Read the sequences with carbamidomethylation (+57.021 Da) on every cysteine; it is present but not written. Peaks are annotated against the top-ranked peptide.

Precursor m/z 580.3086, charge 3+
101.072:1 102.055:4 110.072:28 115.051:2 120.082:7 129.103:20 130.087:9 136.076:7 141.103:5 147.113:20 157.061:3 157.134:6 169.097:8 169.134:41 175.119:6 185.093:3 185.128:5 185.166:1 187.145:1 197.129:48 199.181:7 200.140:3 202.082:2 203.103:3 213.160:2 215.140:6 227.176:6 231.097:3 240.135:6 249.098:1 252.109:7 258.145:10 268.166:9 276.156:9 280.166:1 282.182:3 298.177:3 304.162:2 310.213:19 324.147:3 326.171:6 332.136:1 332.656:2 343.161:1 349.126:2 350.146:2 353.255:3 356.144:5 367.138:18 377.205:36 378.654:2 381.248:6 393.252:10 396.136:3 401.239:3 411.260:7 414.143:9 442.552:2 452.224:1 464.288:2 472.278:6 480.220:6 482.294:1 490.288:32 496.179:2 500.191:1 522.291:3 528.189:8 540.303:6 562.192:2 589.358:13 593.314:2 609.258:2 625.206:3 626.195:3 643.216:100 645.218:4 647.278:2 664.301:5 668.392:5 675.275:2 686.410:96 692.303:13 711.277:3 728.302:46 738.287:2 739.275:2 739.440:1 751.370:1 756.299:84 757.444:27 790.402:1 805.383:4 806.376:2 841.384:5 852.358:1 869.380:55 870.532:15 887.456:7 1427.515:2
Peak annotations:
y1+ +K: 147.113
y2+ +E: 276.156
y3+ +T: 377.205
y4+ +L: 490.288
y5+ +V: 589.358
y6+ +P: 686.410
y7+ +A: 757.444
y8+ +I: 870.532
b3+ +M[+15.9949]EH: 414.143
b4+ +N: 528.189
b5+ +D: 643.216
b6+ +I: 756.299
b6++: 378.654
b7+ +I: 869.380
y1-H2O+: 129.103
y1-NH3+: 130.087
y2-H2O+: 258.145
y4-H2O+: 472.278
y7-H2O+: 739.440
b3-CH4SO+: 350.146
b3-H2O+: 396.136
b5-H2O+: 625.206
b5-NH3+: 626.195
b6-CH4SO+: 692.303
b6-H2O+: 738.287
b6-NH3+: 739.275
b7-CH4SO+: 805.383
b7-NH3+: 852.358
a4+: 500.191
a6+: 728.302
a7+: 841.384
internal AP-CO: 141.103
internal IA-CO: 157.134
internal AP: 169.097
internal PV-CO: 169.134
internal IA: 185.128
internal VL-CO: 185.166
internal LT-CO: 187.145
internal PV: 197.129
internal II-CO: 199.181
internal TE-CO: 203.103
internal VL: 213.160
internal LT: 215.140
internal II: 227.176
internal TE: 231.097
internal HN: 252.109
internal APV: 268.166
internal IAP: 282.182
internal PVL: 310.213
internal NDI: 343.161
internal HND: 367.138
internal IAPV: 381.248
internal PVLT: 411.260
internal HNDI: 480.220
internal EHND: 496.179
internal PVLTE: 540.303
immonium E: 102.055
immonium H: 110.072
Ranked matches:
  M[+15.9949]EHNDIIIAPVLTEK	near certain
Precursor mass error: +3.9 ppm
Bonds covered: 12 of 14
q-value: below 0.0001
Protein match: Large ribosomal subunit protein uL23 (rplW, A0A0B7GX70)
Neutral mass: 1737.904 Da
Residues whose order the peaks leave open: M1-H3

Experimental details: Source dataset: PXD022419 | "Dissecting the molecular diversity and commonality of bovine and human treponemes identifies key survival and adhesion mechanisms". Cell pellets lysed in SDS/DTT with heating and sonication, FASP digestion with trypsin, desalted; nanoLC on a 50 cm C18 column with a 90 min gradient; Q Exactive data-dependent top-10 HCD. Recorded for this sample: material: cell pellet. Proteolysis: trypsin. Instrument | Q Exactive.